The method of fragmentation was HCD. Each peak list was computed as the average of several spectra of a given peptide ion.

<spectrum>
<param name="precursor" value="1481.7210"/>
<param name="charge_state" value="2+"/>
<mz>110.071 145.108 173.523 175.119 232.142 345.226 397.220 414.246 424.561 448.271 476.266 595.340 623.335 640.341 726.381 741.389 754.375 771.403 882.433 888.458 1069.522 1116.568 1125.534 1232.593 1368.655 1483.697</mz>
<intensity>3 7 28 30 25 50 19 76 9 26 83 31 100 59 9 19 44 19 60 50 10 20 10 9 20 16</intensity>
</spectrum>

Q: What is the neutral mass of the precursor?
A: 2961.427 Da, where the mass equals 2 times (m/z − 1.00728).

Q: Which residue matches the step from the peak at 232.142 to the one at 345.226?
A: Measured gap 113.084 versus residue mass 113.084: a match to leucine or isoleucine (L/I).

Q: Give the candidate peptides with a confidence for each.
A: [+144.1021]-SLMFMQWGQLLDHDLDFTPEPAAR (0.99)

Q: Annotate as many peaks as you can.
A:
ion	m/z
y(1)+	175.119
y(4)+	414.246
y(6)+	640.341
y(7)+	741.389
y(8)+	888.458
y(10)+	1116.568
y(12)+	1368.655
b(1)+	232.142
b(2)+	345.226
b(3)+	476.266
b(4)+	623.335
b(5)+	754.375
b(6)+	882.433
b(8)+	1125.534
y(4)-NH3+	397.220
a(3)+	448.271
a(4)+	595.340
a(5)+	726.381
immonium H	110.071
cleaved tag	145.108

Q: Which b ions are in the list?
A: b1, b2, b3, b4, b5, b6 and b8.

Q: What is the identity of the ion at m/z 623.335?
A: m/z 623.335 is b(4)+: the first 4 residues (SLMF), charge 1+.